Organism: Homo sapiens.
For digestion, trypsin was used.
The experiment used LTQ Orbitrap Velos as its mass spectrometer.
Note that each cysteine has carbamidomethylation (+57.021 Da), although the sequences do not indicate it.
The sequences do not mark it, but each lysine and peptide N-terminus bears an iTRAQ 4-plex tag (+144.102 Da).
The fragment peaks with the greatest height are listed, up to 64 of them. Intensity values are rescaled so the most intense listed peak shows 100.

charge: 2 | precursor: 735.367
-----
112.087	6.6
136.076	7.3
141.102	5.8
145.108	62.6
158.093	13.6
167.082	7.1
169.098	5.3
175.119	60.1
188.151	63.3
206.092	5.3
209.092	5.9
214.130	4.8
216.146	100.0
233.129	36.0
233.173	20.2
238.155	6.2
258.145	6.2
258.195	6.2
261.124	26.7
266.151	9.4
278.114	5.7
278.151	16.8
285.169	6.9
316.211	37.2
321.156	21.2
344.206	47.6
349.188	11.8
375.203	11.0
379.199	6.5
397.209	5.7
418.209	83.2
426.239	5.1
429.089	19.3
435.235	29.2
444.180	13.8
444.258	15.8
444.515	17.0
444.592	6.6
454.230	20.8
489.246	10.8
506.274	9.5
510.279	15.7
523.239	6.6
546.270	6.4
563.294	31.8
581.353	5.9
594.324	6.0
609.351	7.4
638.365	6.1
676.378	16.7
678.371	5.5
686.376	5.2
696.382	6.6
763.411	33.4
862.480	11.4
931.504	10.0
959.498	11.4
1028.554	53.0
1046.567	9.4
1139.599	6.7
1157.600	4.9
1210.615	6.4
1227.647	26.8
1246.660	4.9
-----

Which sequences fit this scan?
AQPS[Phospho]VSLGAPYR, 99%

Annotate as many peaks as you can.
{"imm(R-NH3)": 112.087, "imm(Y)": 136.076, "AP-CO internal": 141.102, "cleaved tag": 145.108, "y1-NH3": 158.093, "AP internal": 169.098, "y1": 175.119, "a1": 188.151, "b1": 216.146, "PY-CO internal": 233.129, "SLG internal": 258.145, "PY internal": 261.124, "a2": 316.211, "y2-NH3": 321.156, "b2": 344.206, "y3-NH3": 418.209, "y3": 435.235, "y4-NH3": 489.246, "y4": 506.274, "b4-H3PO4": 510.279, "y5-NH3": 546.270, "y5": 563.294, "b5-H3PO4": 609.351, "y6": 676.378, "precursor-H3PO4(2+)": 686.376, "b6-H3PO4": 696.382, "y7": 763.411, "y8": 862.480, "y9-H3PO4": 931.504, "y10-H3PO4": 1028.554}

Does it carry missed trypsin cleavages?
Missed cleavages: none.